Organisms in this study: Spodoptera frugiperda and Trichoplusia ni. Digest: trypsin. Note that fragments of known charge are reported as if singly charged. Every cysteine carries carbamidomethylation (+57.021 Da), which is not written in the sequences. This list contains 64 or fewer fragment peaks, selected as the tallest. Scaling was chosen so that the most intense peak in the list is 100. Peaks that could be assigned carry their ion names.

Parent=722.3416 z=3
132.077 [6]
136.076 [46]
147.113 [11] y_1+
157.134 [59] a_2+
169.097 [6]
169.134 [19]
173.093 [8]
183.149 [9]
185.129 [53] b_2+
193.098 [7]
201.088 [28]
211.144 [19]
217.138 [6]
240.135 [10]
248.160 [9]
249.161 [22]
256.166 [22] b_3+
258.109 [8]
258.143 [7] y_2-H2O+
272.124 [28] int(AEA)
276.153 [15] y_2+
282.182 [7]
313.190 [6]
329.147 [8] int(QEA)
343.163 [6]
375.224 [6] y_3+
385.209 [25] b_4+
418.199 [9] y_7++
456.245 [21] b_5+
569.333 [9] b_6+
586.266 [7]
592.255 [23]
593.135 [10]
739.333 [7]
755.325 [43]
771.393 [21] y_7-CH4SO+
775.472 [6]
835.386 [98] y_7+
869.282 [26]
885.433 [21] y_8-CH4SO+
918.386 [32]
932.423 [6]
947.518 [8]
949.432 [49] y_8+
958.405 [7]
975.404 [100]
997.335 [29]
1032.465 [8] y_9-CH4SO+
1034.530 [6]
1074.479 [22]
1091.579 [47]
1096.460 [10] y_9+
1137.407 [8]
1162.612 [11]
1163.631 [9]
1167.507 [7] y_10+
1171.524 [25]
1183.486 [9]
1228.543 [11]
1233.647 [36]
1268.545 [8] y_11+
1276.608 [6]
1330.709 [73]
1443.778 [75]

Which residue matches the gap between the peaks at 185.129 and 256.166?
The spacing comes out at 71.037. That corresponds to alanine (A), residue mass 71.037.

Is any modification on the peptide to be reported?
Yes, list oxidation on M12 and oxidation on M16.

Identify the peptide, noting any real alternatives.
ALAEAIQEATAM(+15.99)NPDM(+15.99)TVEK (almost certain, 99%)

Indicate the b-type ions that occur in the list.
b2, b3, b4, b5 and b6.

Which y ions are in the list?
y1, y2, y3, y7, y8, y9, y10 and y11.

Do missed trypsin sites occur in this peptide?
No missed sites.

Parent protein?
Protein 4.1 homolog isoform X1 (LOC118277426, A0A9R0DGM8, Spodoptera frugiperda), residues 3016 to 3035; it is shared, with other genes numbering 2.